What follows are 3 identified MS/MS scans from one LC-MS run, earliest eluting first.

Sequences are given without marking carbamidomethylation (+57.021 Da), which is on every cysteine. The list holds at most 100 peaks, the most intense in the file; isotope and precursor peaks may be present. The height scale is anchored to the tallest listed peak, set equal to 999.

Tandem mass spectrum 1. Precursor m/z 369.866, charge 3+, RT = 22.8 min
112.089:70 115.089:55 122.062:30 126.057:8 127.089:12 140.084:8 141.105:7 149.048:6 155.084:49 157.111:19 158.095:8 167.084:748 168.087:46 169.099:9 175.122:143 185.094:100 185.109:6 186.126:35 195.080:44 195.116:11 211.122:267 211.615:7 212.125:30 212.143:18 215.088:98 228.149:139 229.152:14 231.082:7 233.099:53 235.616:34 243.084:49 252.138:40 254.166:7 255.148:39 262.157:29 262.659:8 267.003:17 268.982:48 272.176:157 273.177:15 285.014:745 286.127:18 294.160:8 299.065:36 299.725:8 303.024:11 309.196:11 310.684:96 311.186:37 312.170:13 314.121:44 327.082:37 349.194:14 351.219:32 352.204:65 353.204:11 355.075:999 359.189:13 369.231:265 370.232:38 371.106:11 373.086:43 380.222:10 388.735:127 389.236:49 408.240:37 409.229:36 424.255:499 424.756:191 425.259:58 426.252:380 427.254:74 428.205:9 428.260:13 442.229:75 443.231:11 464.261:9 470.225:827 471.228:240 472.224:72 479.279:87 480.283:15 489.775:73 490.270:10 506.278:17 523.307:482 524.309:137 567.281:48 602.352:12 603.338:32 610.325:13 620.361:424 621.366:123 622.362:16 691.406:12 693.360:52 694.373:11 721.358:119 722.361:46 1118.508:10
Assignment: EMARPPGPPR (very high)
Calculated mass: 1106.5655 Da | Protein match: Transcription factor Gibbin (AHDC1, Q5TGY3)
Identified fragments: 112.09 immonium R-NH3 | 127.09 int. PG-CO | 155.08 int. PG | 157.11 y1-H2O | 158.10 y1-NH3 | 175.12 y1 | 195.12 int. PP | 228.15 int. AR | 229.15 int. AR iso1 | 233.10 a2 | 235.62 b4-H2O^2 | 243.08 b2-H2O | 252.14 int. PPG | 254.17 y2-H2O | 255.15 y2-NH3 | 262.16 y5^2 | 262.66 y5^2 iso1 | 272.18 y2 | 273.18 y2 iso1 | 310.68 y6^2 | 311.19 y6^2 iso1 | 314.12 b3-H2O | 349.19 int. PPGP | 351.22 y3-H2O | 352.20 y3-NH3 | 353.20 y3-NH3 iso1 | 359.19 int. MAR | 380.22 y7-NH3^2 | 388.74 y7^2 | 389.24 y7^2 iso1 | 408.24 y4-H2O | 409.23 y4-NH3 | 424.26 y8^2 | 424.76 y8^2 iso1 | 425.26 y8^2 iso2 | 426.25 y4 | 427.25 y4 iso1 | 428.26 y4 iso2 | 470.23 b4-H2O | 471.23 b4-H2O iso1 | 489.78 y9^2 | 506.28 y5-NH3 | 523.31 y5 | 524.31 y5 iso1 | 567.28 b5-H2O | 603.34 y6-NH3 | 620.36 y6 | 621.37 y6 iso1 | 721.36 b7-H2O | 722.36 b7-H2O iso1

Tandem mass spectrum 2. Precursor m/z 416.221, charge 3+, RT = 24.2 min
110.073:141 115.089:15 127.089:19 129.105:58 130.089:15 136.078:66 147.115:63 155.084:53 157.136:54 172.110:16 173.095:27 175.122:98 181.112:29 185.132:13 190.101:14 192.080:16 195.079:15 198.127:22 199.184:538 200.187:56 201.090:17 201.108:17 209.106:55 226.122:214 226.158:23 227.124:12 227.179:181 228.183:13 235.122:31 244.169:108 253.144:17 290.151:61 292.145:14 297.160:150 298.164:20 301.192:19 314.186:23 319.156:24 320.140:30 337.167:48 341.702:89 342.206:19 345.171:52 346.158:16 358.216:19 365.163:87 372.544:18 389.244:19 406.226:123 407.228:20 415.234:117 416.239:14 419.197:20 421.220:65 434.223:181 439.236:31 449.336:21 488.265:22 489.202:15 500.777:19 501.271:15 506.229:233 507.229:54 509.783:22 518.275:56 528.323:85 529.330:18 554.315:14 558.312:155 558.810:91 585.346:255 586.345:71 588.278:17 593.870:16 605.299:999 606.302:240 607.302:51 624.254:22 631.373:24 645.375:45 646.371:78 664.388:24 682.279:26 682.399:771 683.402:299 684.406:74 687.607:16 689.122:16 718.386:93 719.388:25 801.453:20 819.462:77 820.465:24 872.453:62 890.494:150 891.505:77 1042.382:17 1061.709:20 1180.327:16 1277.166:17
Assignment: MPQAHPGLGGGPK (very high)
Calculated mass: 1245.6288 Da | Protein match: Transcription factor Gibbin (AHDC1, Q5TGY3)
Identified fragments: 110.07 immonium H | 129.11 y1-H2O | 130.09 y1-NH3 | 147.12 y1 | 201.11 a2 | 226.16 y2-H2O | 244.17 y2 | 292.15 int. HPG | 297.16 int. PQA | 298.16 int. PQA iso1 | 301.19 y3 | 337.17 int. QAH | 341.70 y8^2 | 342.21 y8^2 iso1 | 358.22 y4 | 372.54 y12^3 | 434.22 int. PQAH | 439.24 int. PGLGGG | 501.27 y11-NH3^2 | 509.78 y11^2 | 528.32 y6 | 529.33 y6 iso1 | 558.31 y12^2 | 558.81 y12^2 iso1 | 585.35 y7 | 586.35 y7 iso1 | 682.40 y8 | 683.40 y8 iso1 | 684.41 y8 iso2 | 819.46 y9 | 820.47 y9 iso1 | 890.49 y10 | 891.51 y10 iso1

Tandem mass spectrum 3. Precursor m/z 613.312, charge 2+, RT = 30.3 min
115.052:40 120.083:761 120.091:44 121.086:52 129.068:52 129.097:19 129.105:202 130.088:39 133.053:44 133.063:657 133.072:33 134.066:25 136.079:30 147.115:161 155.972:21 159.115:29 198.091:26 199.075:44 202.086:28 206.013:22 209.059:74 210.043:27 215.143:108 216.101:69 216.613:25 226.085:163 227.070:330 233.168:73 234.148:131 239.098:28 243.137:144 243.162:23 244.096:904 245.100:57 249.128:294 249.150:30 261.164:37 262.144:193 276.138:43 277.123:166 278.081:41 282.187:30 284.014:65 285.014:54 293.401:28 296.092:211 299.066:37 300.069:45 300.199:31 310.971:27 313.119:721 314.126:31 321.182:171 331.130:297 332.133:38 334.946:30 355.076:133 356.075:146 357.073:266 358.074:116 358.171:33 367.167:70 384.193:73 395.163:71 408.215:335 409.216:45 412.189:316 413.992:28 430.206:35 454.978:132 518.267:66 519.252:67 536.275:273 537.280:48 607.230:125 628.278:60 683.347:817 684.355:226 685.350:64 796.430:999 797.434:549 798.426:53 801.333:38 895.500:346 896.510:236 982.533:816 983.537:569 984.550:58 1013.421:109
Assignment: N(deam)QSVLFQSSSK (high) or NQ(deam)SVLFQSSSK (very low)
Localization is not certain.
Calculated mass: 1224.5986 Da | Protein match: Transcription factor Gibbin (AHDC1, Q5TGY3)
Identified fragments, assuming the first: 120.08 immonium F | 121.09 immonium F iso1 | 129.11 y1-H2O | 130.09 y1-NH3 | 147.12 y1 | 216.10 a2 | 226.09 b2-H2O | 227.07 b2-NH3 | 233.17 int. LF-CO | 234.15 y2 | 244.10 b2 | 245.10 b2 iso1 | 261.16 int. LF | 276.14 int. FQ | 282.19 int. SVL-H2O | 300.20 int. SVL | 313.12 b3-H2O | 314.13 b3-H2O iso1 | 321.18 y3 | 331.13 b3 | 332.13 b3 iso1 | 408.22 y4 | 409.22 y4 iso1 | 412.19 b4-H2O | 518.27 y5-H2O | 519.25 y5-NH3 | 536.28 y5 | 537.28 y5 iso1 | 683.35 y6 | 684.36 y6 iso1 | 796.43 y7 | 797.43 y7 iso1 | 895.50 y8 | 896.51 y8 iso1 | 982.53 y9 | 983.54 y9 iso1

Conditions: The sample was taken from Homo sapiens. Peptides were fragmented with HCD.